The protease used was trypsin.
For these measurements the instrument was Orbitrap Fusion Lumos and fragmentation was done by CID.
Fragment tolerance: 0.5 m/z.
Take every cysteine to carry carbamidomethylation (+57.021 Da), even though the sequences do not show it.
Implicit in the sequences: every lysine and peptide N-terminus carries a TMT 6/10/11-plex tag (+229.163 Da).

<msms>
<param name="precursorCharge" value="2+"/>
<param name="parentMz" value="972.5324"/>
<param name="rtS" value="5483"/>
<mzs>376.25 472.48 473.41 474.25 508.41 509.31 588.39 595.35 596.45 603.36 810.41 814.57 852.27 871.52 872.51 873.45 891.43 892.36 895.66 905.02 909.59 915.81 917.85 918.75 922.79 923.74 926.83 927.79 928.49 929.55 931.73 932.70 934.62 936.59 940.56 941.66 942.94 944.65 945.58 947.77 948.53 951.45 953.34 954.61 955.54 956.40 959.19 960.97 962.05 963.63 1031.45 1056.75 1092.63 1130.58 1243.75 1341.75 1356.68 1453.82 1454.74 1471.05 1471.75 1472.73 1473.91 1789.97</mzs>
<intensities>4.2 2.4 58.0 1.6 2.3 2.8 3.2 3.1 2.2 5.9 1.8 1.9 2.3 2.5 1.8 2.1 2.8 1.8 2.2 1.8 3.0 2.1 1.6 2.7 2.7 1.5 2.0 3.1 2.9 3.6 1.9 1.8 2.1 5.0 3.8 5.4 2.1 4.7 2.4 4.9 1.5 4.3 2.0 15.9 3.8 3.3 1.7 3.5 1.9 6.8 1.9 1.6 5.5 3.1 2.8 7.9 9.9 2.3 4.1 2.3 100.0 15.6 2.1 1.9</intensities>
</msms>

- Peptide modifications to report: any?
  No modifications to list.

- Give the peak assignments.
  376.25 y1, 473.41 y2, 588.39 y3, 814.57 y5, 1341.75 y10, 603.36 b4, 871.52 b7, 1031.45 b8, 1130.58 b9, 1243.75 b10, 1356.68 b11, 1471.75 b12, 895.66 y6-H2O, 1453.82 b12-H2O, 1454.74 b12-NH3, 963.63 parent-H2O(2+), 474.25 y2 13C, 872.51 b7 13C, 1472.73 b12 13C

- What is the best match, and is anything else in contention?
  GQTSPGNCVLLDPK, 99%